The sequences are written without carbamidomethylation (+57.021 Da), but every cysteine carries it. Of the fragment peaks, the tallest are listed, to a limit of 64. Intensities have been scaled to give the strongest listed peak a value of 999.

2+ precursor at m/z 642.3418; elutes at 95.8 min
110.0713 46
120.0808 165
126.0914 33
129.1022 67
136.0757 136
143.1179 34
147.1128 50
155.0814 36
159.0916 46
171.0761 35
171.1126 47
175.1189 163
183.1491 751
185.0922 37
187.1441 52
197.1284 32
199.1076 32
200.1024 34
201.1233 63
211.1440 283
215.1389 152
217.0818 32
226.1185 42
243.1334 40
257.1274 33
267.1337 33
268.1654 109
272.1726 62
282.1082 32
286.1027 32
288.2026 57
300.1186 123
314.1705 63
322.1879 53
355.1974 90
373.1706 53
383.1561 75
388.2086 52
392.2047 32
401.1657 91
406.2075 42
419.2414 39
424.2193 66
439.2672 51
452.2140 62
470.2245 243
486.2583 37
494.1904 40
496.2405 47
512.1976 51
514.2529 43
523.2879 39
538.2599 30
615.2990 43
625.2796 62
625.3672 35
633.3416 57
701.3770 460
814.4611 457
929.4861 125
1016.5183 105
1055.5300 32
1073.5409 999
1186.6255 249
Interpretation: PLGSDLGPQMLR (confident)
Elemental formula: C55H94N16O17S
Cleavages seen: 9 of 11
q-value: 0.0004
Protein: Cartilage oligomeric matrix protein (COMP, P49747)
Species: Homo sapiens
Termini: one end was not made by the enzyme
Peak assignments:
- y1, 175.1189
- y2, 288.2026
- y3, 419.2414
- y6, 701.3770
- y7, 814.4611
- y8, 929.4861
- y9, 1016.5183
- y10, 1073.5409
- y11, 1186.6255
- b2, 211.1440
- b3, 268.1654
- b4, 355.1974
- b5, 470.2245
- y10-H2O, 1055.5300
- b5-H2O, 452.2140
- a2, 183.1491
- precursor-H2O²⁺, 633.3416
- int LG-CO, 143.1179
- int GP, 155.0814
- int LG, 171.1126
- int PQ, 226.1185
- int LGSD, 373.1706

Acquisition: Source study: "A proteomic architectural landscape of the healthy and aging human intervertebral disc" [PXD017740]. Sample organism: Homo sapiens. Sample conditions: material: intervertebral disc; extract: 4M guanidine hydrochloride extract, tryptic peptides; fraction: high pH reversed-phase fraction 2. The peptides result from digestion with trypsin. Acquisition: HCD on Orbitrap Fusion Lumos.